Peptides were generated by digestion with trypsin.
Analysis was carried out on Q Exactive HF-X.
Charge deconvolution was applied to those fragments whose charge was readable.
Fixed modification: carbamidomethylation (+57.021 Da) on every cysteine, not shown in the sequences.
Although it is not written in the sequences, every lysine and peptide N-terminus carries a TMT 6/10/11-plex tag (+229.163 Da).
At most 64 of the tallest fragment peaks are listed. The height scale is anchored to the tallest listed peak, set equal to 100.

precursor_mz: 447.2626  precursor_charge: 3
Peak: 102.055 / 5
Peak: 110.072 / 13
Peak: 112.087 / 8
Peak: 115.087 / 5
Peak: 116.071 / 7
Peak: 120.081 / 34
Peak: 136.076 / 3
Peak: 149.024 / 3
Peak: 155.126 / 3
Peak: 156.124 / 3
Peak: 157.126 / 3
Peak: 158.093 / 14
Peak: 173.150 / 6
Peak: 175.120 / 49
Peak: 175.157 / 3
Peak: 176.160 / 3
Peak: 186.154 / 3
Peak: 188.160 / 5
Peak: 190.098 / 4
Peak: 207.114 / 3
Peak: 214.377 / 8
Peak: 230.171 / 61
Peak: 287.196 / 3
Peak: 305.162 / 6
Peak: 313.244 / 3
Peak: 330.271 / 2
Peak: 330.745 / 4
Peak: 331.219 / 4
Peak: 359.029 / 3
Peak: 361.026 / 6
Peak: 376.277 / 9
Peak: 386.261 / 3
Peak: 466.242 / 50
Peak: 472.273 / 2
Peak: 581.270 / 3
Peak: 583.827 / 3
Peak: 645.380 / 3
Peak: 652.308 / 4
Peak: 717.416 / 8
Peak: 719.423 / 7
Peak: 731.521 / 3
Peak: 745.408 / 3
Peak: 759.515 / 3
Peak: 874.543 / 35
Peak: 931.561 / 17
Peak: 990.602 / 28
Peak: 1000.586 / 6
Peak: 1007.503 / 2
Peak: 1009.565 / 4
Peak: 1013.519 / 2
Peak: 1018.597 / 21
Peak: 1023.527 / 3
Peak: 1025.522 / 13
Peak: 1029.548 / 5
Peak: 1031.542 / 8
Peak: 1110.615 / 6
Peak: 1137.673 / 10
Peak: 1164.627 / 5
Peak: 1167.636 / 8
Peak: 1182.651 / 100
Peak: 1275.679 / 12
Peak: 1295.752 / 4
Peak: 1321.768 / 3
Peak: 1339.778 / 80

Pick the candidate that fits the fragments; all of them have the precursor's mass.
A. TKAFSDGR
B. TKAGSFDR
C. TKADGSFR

The peptide is TKADGSFR (C). Matched b and y fragment ions: 6 for A, 6 for B and 10 for C.

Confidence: 99%
Annotation:
| m/z | ion |
|---|---|
| 112.09 | R-NH3 immonium |
| 120.08 | F immonium |
| 158.09 | y1-NH3 |
| 175.12 | y1 |
| 230.17 | intact tag |
| 305.16 | y2-NH3 |
| 331.22 | b1 |
| 466.24 | y4 |
| 581.27 | y5 |
| 652.31 | y6 |
| 731.52 | a3 |
| 759.52 | b3 |
| 874.54 | b4 |
| 931.56 | b5 |
| 990.60 | a6 |
| 1000.59 | b6-H2O |
| 1009.57 | y7 |
| 1018.60 | b6 |
| 1339.78 | precursor |